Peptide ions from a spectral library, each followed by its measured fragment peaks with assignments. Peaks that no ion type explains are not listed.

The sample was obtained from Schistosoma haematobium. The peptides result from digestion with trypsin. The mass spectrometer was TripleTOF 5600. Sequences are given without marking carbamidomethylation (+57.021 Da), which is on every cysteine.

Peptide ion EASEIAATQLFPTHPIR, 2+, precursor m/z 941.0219
270.11[0.38] = b_3-H2O|368.23[0.24] = y_3-NH3|385.26[0.47] = y_3|399.16[0.55] = b_4-H2O|417.16[0.32] = b_4|512.24[0.26] = b_5-H2O|522.32[0.24] = y_4|583.27[0.36] = b_6-H2O|720.42[0.79] = y_6|867.49[0.25] = y_7
980.59[0.68] = y_8|1108.66[0.41] = y_9|1280.72[0.26] = y_11|1333.77[0.30] = y_12-H2O|1351.78[1.00] = y_12
How sure: near certain, 99%